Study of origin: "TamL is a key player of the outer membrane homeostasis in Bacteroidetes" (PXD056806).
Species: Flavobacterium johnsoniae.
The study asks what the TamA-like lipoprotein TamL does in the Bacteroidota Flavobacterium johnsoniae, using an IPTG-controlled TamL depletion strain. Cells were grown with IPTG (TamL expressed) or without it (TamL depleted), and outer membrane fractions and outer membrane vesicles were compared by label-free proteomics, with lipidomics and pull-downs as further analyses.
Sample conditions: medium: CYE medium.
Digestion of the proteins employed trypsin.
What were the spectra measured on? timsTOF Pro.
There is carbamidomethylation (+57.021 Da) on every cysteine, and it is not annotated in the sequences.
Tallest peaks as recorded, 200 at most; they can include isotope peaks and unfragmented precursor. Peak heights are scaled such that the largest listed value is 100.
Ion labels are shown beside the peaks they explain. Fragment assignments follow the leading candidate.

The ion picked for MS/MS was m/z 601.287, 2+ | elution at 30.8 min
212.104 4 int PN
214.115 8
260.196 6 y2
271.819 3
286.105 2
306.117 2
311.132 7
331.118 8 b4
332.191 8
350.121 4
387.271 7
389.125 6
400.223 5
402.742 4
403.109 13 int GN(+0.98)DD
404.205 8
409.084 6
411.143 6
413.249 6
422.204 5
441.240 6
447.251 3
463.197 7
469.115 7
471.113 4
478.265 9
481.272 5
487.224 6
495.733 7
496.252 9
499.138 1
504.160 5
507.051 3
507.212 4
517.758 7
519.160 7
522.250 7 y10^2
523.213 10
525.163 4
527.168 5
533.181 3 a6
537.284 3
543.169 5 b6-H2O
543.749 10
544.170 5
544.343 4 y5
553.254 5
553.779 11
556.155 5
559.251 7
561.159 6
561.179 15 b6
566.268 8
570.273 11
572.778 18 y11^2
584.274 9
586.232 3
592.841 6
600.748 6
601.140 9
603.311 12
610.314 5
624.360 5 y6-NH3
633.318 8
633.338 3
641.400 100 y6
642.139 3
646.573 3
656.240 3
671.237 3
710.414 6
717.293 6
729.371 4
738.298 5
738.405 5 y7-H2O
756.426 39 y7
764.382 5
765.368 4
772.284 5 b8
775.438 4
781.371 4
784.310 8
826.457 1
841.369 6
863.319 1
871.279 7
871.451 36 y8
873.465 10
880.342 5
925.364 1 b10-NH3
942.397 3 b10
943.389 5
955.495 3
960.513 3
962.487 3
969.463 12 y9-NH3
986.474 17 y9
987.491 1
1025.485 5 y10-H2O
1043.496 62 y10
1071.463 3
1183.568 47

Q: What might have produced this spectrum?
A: GTGN(+0.98)DDPNGLLK
Probability: 0.99

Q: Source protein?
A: Starch-binding associating with outer membrane (SAMN05444388_101373, A0A1M5GES7), residues 360 to 371.

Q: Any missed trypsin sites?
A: There are none.

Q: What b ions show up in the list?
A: b4, b6, b8 and b10.